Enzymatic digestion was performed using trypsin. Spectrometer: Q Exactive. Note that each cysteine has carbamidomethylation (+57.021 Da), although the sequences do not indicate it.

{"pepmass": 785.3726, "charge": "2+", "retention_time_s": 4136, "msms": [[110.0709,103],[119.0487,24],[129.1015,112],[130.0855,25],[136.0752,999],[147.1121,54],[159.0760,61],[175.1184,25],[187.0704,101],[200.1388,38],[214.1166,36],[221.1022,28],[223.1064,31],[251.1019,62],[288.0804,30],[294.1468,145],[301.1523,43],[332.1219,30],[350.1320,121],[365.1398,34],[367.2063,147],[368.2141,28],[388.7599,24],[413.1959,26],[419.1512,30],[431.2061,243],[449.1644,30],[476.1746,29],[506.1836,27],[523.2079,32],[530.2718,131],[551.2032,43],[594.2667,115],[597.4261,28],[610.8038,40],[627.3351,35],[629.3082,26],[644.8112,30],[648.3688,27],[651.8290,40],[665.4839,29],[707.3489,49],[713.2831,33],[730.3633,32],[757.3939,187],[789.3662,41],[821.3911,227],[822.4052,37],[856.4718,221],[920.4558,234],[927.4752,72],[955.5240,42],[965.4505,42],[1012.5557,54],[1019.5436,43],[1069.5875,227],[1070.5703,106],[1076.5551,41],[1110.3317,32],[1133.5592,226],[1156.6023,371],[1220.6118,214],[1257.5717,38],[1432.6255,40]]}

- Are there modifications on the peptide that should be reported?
  Yes, record oxidation on M13.

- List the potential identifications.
  DAYSGGVVNLYHM(ox)K
Est. probability: 99%

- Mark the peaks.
  136.0752 imm(Y), 1156.6023 y11-CH4SO, 431.2061 y3, 920.4558 y7, 821.3911 y6, 1133.5592 y10, 1220.6118 y11, 757.3939 y6-CH4SO, 367.2063 y3-CH4SO, 294.1468 y2, 530.2718 y9-NH3^2, 350.1320 b3, 594.2667 y4, 129.1015 y1-H2O, 110.0709 imm(H), 187.0704 b2, 251.1019 internal-YS, 159.0760 a2, 147.1121 y1, 1012.5557 y9-CH4SO, 707.3489 y5, 551.2032 b6, 955.5240 y8-CH4SO, 1076.5551 y9, 610.8038 y11^2, 214.1166 internal-VN, 523.2079 a6, 223.1064 internal-YS-CO, 419.1512 b4-H2O, 332.1219 b3-H2O, 476.1746 b5-H2O, 413.1959 y3-H2O, 130.0855 y1-NH3